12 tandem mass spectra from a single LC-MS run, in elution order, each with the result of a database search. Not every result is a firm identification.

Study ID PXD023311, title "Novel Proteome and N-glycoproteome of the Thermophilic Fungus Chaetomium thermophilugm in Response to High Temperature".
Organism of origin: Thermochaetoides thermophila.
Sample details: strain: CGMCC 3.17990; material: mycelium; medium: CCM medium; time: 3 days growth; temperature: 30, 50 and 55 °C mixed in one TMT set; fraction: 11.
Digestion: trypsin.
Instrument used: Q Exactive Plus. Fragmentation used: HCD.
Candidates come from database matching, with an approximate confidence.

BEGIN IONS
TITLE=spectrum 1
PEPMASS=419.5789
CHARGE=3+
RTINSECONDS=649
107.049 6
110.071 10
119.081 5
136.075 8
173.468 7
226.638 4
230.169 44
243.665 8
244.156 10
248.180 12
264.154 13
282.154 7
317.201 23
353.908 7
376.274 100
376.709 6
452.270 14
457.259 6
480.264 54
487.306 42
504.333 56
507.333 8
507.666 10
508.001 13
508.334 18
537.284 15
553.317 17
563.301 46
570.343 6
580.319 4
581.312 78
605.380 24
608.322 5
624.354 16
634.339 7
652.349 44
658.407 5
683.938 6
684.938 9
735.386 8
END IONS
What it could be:
1) (tmt)-SYTATQK(tmt) 0.99
Peaks accounted for: y(1) = 376.27, y(2) = 504.33, y(3) = 605.38, b(1) = 317.20, b(2) = 480.26, b(3) = 581.31, b(4) = 652.35, y(2)-NH3 = 487.31, y(2)-NH3++ = 244.16, y(4)-H2O = 658.41, b(3)-H2O = 563.30, b(4)-H2O = 634.34, b(5)-H2O = 735.39, a(2) = 452.27, a(3) = 553.32, a(4) = 624.35, immonium Y = 136.08, cleaved tag = 230.17

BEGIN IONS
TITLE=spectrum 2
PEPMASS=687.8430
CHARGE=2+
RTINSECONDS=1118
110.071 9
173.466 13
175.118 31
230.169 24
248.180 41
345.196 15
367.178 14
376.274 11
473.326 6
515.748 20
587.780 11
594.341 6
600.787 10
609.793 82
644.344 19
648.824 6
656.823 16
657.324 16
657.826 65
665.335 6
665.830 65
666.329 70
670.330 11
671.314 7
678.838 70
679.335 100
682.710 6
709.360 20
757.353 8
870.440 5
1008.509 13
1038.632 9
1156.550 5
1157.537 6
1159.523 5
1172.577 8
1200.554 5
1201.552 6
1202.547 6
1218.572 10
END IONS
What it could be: no peptide assigned

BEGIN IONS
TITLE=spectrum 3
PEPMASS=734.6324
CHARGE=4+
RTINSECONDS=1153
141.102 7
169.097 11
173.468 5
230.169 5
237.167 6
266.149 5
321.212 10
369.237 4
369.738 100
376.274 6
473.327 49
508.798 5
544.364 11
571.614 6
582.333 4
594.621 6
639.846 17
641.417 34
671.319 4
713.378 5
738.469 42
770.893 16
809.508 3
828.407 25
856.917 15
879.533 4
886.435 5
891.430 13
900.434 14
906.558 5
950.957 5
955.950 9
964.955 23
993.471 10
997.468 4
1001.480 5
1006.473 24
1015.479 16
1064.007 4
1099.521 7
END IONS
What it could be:
1) (tmt)-K(tmt)YEHFDFDDGSETPAPPAPK(tmt) 0.99
Peaks accounted for: y(1) = 376.27, y(2) = 473.33, y(2)++ = 237.17, y(3) = 544.36, y(4) = 641.42, y(4)++ = 321.21, y(5) = 738.47, y(5)++ = 369.74, y(6) = 809.51, y(7) = 906.56, b(3) = 879.53, b(4)++ = 508.80, b(5)++ = 582.33, b(6)++ = 639.85, b(7)++ = 713.38, b(8)++ = 770.89, b(9)++ = 828.41, b(10)++ = 856.92, b(10)+++ = 571.61, b(11)++ = 900.43, b(12)++ = 964.96, b(13)++ = 1015.48, b(14)++ = 1064.01, b(15)++ = 1099.52, b(11)-H2O++ = 891.43, b(12)-H2O++ = 955.95, b(13)-H2O++ = 1006.47, int(PA-CO) = 141.10, int(PA) = 169.10, int(PAP) = 266.15, cleaved tag = 230.17

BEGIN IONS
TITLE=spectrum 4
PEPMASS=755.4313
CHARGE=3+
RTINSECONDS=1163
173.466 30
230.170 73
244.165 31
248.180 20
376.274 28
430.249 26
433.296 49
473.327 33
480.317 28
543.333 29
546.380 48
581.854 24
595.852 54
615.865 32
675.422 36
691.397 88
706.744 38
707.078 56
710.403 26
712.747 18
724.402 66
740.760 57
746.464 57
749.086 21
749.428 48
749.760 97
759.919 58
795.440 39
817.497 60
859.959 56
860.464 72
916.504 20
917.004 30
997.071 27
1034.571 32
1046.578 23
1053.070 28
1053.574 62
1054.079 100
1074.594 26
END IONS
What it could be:
1) (tmt)-AELPGSQEFDEK(tmt)PK(tmt) isolated at M+2 0.45
Peaks accounted for: y(1) = 376.27, y(2) = 473.33, y(4)++ = 480.32, y(11)++ = 860.46, y(12)++ = 917.00, b(2) = 430.25, b(3) = 543.33, parent-NH3+++ = 749.09, cleaved tag = 230.17

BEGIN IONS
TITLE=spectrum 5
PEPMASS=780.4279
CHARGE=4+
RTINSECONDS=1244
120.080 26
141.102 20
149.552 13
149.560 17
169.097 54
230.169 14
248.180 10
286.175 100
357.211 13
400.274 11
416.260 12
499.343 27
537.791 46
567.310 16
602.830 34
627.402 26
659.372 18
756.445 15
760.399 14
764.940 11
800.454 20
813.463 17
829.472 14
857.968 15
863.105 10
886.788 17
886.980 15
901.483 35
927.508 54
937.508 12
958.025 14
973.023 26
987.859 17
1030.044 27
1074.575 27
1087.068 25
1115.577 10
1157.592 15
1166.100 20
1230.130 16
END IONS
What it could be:
1) (tmt)-K(tmt)EAC(cam)WAISN(deam)ATSGGLQK(tmt)PDQIR 0.90
Peaks accounted for: y(3) = 416.26, y(12)++ = 764.94, y(13)++ = 800.45, y(14)++ = 857.97, y(15)++ = 901.48, y(16)++ = 958.03, b(5)++ = 567.31, b(6)++ = 602.83, b(7)++ = 659.37, b(9)++ = 760.40, y(19)-H2O++ = 1157.59, cleaved tag = 230.17

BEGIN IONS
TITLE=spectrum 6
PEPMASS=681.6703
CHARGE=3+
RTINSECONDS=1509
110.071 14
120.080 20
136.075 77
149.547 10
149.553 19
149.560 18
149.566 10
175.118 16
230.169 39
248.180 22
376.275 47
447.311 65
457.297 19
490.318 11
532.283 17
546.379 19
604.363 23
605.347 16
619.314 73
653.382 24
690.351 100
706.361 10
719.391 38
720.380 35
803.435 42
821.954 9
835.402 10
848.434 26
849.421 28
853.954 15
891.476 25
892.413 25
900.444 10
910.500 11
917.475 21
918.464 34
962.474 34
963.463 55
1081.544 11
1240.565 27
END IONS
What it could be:
1) (tmt)-NLFDEN(deam)YNLASTQQR 0.55
2) (tmt)-NLFDENYN(deam)LASTQQR 0.40
Positional isomers that this scan does not fully resolve.
Peaks accounted for under the best match: y(1) = 175.12, y(4) = 532.28, y(5) = 619.31, y(6) = 690.35, y(7) = 803.44, y(8) = 917.48, b(2) = 457.30, b(3) = 604.36, b(4) = 719.39, b(5) = 848.43, b(6) = 963.46, b(8) = 1240.57, y(8)-NH3 = 900.44, immonium F = 120.08, immonium Y = 136.08, cleaved tag = 230.17

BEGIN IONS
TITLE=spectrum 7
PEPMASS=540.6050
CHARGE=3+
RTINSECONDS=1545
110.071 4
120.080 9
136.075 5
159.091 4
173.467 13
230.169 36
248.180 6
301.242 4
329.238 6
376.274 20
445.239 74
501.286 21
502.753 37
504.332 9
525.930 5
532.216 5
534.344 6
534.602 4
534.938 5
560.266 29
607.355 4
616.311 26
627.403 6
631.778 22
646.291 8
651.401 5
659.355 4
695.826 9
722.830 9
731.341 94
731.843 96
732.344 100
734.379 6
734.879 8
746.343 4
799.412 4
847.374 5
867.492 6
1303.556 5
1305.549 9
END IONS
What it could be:
1) (tmt)-VGDDDFWGTK(tmt) + a sodium ion in place of a proton (+21.982 Da) (site open) 0.90
Peaks accounted for: y(1) = 376.27, y(3) = 534.34, y(5) = 867.49, y(6)++ = 502.75, y(7)++ = 560.27, y(9)++ = 646.29, b(1) = 329.24, b(3) = 501.29, b(4) = 616.31, a(1) = 301.24, parent-H2O+++ = 534.60, immonium F = 120.08, immonium W = 159.09, cleaved tag = 230.17, parent-H2O+++ 13C = 534.94

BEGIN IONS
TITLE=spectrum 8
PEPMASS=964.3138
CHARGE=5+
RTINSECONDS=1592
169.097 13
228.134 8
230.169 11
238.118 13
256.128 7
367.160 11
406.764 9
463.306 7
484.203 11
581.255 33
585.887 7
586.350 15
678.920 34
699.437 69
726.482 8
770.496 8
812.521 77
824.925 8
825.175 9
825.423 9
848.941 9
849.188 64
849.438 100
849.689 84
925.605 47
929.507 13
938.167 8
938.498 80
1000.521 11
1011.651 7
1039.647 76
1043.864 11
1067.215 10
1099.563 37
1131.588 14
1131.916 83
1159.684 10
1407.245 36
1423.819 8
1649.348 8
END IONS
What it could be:
1) (tmt)-IGWIILNPASEPPAEADPEEAGK(tmt)DEQEDGESK(tmt)PK(tmt)PR isolated at M+1 0.90
Peaks accounted for: y(4) = 726.48, y(6)++ = 585.89, y(8)++ = 678.92, y(12)++ = 929.51, y(19)++ = 1407.25, y(19)+++ = 938.50, y(21)+++ = 1000.52, y(23)+++ = 1067.22, y(24)+++ = 1099.56, y(25)+++ = 1131.92, b(3) = 586.35, b(4) = 699.44, b(5) = 812.52, b(6) = 925.61, b(7) = 1039.65, b(11) = 1423.82, a(7) = 1011.65, int(PA) = 169.10, int(LN) = 228.13, int(PAS-H2O) = 238.12, int(PAS) = 256.13, int(PAEAD) = 484.20, int(PPAEAD) = 581.26, cleaved tag = 230.17

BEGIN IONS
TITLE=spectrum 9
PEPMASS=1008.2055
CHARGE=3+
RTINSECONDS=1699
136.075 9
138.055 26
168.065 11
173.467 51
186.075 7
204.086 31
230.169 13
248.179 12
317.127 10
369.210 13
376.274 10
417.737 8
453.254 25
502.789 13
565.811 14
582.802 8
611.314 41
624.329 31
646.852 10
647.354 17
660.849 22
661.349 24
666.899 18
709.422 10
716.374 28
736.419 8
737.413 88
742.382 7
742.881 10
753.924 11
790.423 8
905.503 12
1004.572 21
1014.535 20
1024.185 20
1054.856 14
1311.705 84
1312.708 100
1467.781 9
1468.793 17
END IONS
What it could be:
1) (tmt)-EHGAIPAVC(cam)GVYAGVPTVGLQPAEIMR isolated at M+1 0.90
Peaks accounted for: y(6) = 716.37, y(9) = 1014.54, y(12) = 1311.71, b(4) = 624.33, b(5) = 737.41, b(5)++ = 369.21, b(6)++ = 417.74, b(7) = 905.50, b(7)++ = 453.25, b(8) = 1004.57, b(8)++ = 502.79, b(9)++ = 582.80, b(10)++ = 611.31, b(11)++ = 660.85, b(12)++ = 742.38, y(12)-H2O++ = 647.35, a(5) = 709.42, int(VC(cam)G) = 317.13, immonium Y = 136.08, cleaved tag = 230.17, b(11)++ 13C = 661.35, b(12)++ 13C = 742.88, y(12) 13C = 1312.71

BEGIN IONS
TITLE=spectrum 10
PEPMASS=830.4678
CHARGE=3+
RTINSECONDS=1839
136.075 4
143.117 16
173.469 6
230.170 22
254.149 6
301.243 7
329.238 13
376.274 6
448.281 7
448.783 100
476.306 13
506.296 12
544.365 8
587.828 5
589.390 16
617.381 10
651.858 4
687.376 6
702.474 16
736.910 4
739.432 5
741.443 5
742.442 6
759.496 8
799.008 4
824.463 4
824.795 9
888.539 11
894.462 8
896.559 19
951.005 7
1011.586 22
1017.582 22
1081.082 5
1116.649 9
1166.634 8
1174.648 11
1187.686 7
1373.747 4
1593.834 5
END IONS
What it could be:
1) (tmt)-VQRAMAEVEQRLQEVDK(tmt) isolated at M+2 0.70
Peaks accounted for: y(1) = 376.27, y(7) = 1116.65, y(9) = 1373.75, y(9)++ = 687.38, y(10)++ = 736.91, b(1) = 329.24, a(1) = 301.24, cleaved tag = 230.17

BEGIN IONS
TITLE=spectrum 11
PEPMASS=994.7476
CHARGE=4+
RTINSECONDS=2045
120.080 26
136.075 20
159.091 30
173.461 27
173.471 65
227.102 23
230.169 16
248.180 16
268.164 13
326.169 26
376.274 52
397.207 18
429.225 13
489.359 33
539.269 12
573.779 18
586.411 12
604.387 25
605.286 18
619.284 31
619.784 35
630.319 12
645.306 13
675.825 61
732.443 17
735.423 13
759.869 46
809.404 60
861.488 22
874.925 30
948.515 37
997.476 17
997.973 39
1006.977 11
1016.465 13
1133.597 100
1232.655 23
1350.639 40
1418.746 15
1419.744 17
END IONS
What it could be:
1) (tmt)-GYGHVNYGC(cam)IPAVMYTFPEVAWVGQSEQDLK(tmt) isolated at M+2 0.99
Peaks accounted for: y(1) = 376.27, y(2) = 489.36, y(3) = 604.39, y(4) = 732.44, y(5) = 861.49, y(6) = 948.52, y(8) = 1133.60, y(9) = 1232.66, y(10) = 1418.75, b(6)++ = 429.23, b(8)++ = 539.27, b(9)++ = 619.28, b(10) = 1350.64, b(10)++ = 675.83, b(12)++ = 759.87, b(13)++ = 809.40, b(14)++ = 874.93, b(16)++ = 1006.98, b(16)-H2O++ = 997.97, int(PE) = 227.10, int(PAV) = 268.16, int(PEV) = 326.17, int(PEVA) = 397.21, immonium F = 120.08, immonium Y = 136.08, immonium W = 159.09, cleaved tag = 230.17, b(9)++ 13C = 619.78, y(10) 13C = 1419.74

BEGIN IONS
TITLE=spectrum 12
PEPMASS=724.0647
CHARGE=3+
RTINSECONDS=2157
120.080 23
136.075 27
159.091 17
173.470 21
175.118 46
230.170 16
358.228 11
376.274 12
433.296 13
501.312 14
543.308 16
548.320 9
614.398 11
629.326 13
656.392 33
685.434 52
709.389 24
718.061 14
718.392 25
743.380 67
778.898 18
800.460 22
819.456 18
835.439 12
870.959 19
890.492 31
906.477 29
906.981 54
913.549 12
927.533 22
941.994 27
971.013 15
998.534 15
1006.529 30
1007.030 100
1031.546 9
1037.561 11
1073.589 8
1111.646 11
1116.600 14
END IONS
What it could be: unassigned